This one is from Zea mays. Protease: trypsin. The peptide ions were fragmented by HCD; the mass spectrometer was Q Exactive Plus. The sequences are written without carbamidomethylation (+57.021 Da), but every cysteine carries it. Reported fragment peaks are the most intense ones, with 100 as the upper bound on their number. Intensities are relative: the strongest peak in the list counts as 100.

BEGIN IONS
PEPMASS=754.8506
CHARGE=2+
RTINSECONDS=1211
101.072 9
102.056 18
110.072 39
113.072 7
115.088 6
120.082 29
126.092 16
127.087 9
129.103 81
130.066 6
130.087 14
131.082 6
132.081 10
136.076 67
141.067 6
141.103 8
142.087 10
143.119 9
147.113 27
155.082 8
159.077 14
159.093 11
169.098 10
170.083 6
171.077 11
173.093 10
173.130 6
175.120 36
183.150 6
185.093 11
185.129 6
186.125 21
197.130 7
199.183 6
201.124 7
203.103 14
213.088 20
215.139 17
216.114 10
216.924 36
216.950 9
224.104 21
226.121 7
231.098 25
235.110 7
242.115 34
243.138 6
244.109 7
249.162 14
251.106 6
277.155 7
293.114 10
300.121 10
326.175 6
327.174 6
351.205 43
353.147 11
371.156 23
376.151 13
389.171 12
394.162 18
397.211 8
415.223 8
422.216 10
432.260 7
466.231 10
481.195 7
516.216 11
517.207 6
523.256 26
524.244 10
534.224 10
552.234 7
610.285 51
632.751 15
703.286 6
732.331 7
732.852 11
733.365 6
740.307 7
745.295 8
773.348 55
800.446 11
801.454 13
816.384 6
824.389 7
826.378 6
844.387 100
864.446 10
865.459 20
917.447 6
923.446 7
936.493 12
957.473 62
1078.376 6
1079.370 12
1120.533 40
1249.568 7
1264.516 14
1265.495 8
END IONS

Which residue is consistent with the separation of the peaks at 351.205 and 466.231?
The separation is 115.026, consistent with aspartate (D) at residue mass 115.027.

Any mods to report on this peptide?
None.

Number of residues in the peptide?
Its length is 14 residues.

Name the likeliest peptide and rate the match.
1. ASTEYIAYSGDGFK (secure)

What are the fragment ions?
102.056 is immonium E, 120.082 is immonium F, 129.103 is y1-H2O, 130.087 is y1-NH3, 131.082 is a2, 136.076 is immonium Y, 141.067 is b2-H2O, 147.113 is y1, 159.077 is b2, 185.129 is int IA, 203.103 is int TE-CO, 213.088 is int TE-H2O, 231.098 is int TE, 235.110 is int AY, 242.115 is b3-H2O, 251.106 is int YS, 277.155 is y2-NH3, 293.114 is int EY, 351.205 is y3, 371.156 is b4-H2O, 376.151 is int TEY-H2O, 389.171 is b4, 394.162 is int TEY, 466.231 is y4, 481.195 is int STEY, 523.256 is y5, 524.244 is a5, 534.224 is b5-H2O, 552.234 is b5, 610.285 is y6, 773.348 is y7, 826.378 is y8-H2O, 844.387 is y8, 957.473 is y9, 1120.533 is y10, 1249.568 is y11

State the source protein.
23 kDa subunit of oxygen evolving system of photosystem II (ZEAMMB73_Zm00001d018779, A0A1D6HS38), residues 131 to 144 (other genes whose proteins hold it: 3).

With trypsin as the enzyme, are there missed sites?
None present.